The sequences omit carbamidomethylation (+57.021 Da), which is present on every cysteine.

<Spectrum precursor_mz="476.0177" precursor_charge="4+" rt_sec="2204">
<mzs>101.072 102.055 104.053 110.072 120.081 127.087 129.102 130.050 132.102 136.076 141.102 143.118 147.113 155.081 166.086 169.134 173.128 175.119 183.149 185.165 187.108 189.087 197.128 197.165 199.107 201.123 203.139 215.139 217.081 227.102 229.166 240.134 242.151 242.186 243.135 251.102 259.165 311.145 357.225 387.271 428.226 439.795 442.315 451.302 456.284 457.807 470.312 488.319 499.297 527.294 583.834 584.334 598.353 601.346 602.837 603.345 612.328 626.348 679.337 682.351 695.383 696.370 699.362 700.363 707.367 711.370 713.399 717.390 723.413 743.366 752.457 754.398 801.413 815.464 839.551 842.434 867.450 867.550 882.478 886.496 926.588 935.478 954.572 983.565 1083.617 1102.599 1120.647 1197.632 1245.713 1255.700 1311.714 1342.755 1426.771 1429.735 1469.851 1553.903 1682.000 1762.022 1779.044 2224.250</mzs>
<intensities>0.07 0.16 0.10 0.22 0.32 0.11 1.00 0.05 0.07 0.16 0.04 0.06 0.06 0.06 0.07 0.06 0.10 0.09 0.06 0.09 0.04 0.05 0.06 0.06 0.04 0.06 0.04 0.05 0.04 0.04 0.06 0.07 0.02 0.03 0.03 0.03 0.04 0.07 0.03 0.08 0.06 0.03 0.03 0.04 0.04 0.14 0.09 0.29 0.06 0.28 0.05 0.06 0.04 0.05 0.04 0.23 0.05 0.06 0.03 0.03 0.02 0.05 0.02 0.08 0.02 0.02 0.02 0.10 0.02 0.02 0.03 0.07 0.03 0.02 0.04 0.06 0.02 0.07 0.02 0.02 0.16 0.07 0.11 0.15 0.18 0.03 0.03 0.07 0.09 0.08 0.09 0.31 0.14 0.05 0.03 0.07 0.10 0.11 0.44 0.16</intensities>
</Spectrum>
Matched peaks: y1 = 132.102 | y3 = 387.271 | y4 = 488.319 | y5 = 603.345 | y6 = 717.390 | b2 = 242.186 | b4 = 456.284 | b8 = 867.550 | b9 = 954.572 | b10 = 1083.617 | b13^2 = 707.367 | y4-H2O = 470.312 | y6-NH3 = 700.363 | y7-NH3 = 801.413 | b11-H2O^2 = 583.834 | a8 = 839.551 | E immonium = 102.055 | b11-H2O^2 13C = 584.334
Likeliest peptide: KIVDGRVVSETNDTRVL, probability 99%
Mods: none; Chemical formula: C80H141N25O28; Error: +2.1 ppm; Backbone bonds with an ion: 10 of 16; Precursor neutral mass: 1900.042 Da

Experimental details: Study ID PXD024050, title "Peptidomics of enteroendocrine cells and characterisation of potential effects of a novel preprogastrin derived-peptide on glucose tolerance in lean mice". The sample derives from Mus musculus. The experiment did not involve protease digestion of the sample. Acquisition was done on Q Exactive.